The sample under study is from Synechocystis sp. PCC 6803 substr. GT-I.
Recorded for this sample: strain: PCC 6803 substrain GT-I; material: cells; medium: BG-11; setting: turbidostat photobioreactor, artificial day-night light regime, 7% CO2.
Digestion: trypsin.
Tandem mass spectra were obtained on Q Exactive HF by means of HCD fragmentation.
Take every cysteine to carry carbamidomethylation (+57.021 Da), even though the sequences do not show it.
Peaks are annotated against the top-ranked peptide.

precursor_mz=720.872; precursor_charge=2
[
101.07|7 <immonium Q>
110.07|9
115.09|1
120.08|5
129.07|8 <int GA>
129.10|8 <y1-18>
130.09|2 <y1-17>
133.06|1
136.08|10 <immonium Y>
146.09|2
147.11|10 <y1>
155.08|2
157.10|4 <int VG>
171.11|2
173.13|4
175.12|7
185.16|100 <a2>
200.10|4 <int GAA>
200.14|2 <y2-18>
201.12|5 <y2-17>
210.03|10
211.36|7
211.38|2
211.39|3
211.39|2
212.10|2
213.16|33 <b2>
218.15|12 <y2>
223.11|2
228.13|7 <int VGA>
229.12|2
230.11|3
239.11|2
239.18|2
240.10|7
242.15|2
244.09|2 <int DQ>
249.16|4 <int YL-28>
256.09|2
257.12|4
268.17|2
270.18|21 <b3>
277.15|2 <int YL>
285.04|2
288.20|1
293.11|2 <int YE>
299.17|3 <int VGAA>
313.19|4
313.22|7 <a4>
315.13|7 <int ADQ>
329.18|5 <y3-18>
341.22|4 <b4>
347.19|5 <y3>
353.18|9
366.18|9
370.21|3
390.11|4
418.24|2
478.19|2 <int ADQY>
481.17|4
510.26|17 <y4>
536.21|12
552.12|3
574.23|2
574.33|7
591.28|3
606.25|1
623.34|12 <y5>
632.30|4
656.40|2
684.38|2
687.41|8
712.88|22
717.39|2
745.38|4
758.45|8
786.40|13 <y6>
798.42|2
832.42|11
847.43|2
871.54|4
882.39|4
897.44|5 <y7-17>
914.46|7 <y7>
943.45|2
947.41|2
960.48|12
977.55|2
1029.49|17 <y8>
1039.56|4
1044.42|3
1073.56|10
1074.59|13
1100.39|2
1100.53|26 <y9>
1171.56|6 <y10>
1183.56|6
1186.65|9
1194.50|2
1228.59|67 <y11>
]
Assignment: LVGAADQYLYEAK (99%)
Chemical formula: C66H101N15O21; Source protein: Regulatory components of sensory transduction system (slr1760, P73036); Protein's organism: Synechocystis sp.; Observed mass: 1439.729 Da; Order taken from the database: L1-V2